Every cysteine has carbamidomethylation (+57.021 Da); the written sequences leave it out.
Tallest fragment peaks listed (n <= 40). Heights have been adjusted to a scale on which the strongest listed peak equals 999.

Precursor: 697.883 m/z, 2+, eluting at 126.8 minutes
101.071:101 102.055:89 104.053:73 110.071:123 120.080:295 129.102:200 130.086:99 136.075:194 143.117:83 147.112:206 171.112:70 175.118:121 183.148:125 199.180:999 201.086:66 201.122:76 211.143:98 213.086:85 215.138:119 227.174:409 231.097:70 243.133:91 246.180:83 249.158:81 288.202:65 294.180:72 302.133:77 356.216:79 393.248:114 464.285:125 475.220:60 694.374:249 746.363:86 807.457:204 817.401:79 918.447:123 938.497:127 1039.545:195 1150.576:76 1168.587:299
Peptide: IIETMITDAFLK
Match confidence: 98%
Modified residues: none; Calculated monoisotopic mass: 1393.7527 Da; Bond coverage: 6 of 11; Species: Sparus aurata; Neutral mass: 1393.751 Da; Cleavage: one end was not made by the enzyme; Stretches of unproven order: T7-L11
Interpreted peaks:
a2: 199.180
b2: 227.174
y10: 1168.587
immonium F: 120.080
y6: 694.374
y1: 147.112
y7: 807.457
y1-H2O: 129.102
y9: 1039.545
y8: 938.497
int IT: 215.138
y1-NH3: 130.086
int IE: 243.133
immonium E: 102.055
int ET-H2O: 213.086
b3: 356.216
y10-H2O: 1150.576
immonium M: 104.053
int ET: 231.097
int IETM: 475.220

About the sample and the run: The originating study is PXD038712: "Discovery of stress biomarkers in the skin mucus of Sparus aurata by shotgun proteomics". The sample material stems from Sparus aurata. Sample conditions: material: skin mucus; treatment: hypoxia. enzyme=trypsin. Acquisition was done on Q Exactive.